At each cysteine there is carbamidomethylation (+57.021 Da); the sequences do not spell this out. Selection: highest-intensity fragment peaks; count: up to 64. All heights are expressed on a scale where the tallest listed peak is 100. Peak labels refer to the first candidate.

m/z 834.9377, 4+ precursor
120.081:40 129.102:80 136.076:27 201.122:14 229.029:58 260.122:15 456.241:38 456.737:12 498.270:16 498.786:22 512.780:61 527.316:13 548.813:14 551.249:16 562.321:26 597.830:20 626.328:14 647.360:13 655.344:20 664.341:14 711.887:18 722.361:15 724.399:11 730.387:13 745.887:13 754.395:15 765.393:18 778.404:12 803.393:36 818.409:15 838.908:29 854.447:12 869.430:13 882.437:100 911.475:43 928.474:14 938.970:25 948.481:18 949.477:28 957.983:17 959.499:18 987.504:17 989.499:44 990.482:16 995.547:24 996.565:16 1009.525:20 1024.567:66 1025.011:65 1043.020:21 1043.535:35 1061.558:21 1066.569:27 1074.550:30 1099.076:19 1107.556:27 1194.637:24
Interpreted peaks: 260.122 (y3); 989.499 (y10); 957.983 (y19 2+); 1043.020 (y21 2+); 1107.556 (y22 2+); 854.447 (b7); 911.475 (b8); 456.241 (b8 2+); 1024.567 (b9); 512.780 (b9 2+); 562.321 (b10 2+); 655.344 (b12 2+); 711.887 (b13 2+); 664.341 (y14-H2O 2+); 949.477 (y19-NH3 2+); 987.504 (b18-H2O 2+); 996.565 (a9); 120.081 (imm. F)
Peptide: KVIHDNFGIVEGLMTTVHAITATQKTVDGPSG
Posterior probability: 90%
PTMs: none; Theoretical neutral mass: 3335.7184 Da; Error: +1.0 ppm; Intensity explained: 35%; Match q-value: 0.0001; Protein's organism: Homo sapiens; Precursor neutral mass: 3335.722 Da
Further peaks fit a co-eluting peptide: KPVTTPEEIAQVATISANGDKEIGNIISDAMK, 4+, precursor 835.94. Ions: 527.316 (b5); 551.249 (y5); 948.481 (y9); 1061.558 (y10); 1194.637 (b11)

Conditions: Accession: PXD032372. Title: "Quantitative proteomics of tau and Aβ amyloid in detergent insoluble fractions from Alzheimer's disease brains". Taxonomy: Homo sapiens. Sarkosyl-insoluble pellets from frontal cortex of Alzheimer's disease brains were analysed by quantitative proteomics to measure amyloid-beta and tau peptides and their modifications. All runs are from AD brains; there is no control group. Conditions of this sample: material: frontal cortex; clinical group: Alzheimer's disease. Digest: Lys-N. MS2 spectra: HCD, acquired on Orbitrap Eclipse.